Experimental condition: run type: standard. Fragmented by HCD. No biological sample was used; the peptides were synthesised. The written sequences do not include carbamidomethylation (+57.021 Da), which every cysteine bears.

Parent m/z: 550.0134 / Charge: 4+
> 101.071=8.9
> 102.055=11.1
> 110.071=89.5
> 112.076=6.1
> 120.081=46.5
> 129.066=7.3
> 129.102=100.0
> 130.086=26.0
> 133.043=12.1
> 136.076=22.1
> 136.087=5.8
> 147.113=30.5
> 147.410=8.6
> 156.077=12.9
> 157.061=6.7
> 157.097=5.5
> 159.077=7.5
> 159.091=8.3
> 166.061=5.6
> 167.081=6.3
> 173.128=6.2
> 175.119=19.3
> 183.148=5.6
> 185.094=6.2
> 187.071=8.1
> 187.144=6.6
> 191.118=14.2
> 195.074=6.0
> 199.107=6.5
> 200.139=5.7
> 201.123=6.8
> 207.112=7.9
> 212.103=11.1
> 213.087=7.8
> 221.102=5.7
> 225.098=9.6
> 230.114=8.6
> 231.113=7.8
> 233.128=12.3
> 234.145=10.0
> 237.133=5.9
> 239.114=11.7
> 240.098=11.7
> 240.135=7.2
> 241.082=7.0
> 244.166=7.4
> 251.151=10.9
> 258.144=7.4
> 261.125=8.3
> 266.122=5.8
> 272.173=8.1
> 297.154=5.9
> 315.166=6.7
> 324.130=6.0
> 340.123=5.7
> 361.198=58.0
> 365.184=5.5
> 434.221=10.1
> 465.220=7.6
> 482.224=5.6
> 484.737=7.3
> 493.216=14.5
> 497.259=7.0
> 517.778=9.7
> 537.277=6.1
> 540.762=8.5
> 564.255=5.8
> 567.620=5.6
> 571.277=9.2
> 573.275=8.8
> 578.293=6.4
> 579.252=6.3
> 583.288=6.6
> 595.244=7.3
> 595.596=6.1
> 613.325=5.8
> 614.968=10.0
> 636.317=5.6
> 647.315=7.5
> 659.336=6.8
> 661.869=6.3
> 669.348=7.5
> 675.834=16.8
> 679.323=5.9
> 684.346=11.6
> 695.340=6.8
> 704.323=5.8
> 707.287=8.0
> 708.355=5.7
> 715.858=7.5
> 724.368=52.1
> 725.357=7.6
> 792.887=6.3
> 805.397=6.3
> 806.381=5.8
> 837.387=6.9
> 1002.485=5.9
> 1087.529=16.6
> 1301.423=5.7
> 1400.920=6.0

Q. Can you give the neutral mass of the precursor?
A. 2196.024 Da, the result of (m/z minus 1.00728) times 4.

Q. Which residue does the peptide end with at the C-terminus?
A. It is arginine (R).

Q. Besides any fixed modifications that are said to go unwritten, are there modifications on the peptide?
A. No, there is none to report.

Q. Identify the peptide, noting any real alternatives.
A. QEPGSNHPGQPRQPNPDWR - 0.99

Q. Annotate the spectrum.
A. 110.071 (Imm-H) | 361.198 (y2) | 724.368 (y12^2+) | 175.119 (y1) | 675.834 (y11^2+) | 493.216 (internal PGSNH) | 240.098 (b2-18) | 102.055 (Imm-E) | 614.968 (y16^3+) | 101.071 (a1) | 573.275 (y4) | 230.114 (a2) | 159.091 (Imm-W) | 647.315 (y10^2+) | 715.858 (y12-17^2+) | 595.244 (b6-18) | 241.082 (b2-17) | 583.288 (y9^2+) | 792.887 (y13^2+)

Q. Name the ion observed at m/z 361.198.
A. m/z 361.198 = y2; the last 2 residues (WR), charge 1+.

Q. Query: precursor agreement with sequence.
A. The calculated m/z equals 550.0125; accordingly, the error equals +1.6 ppm.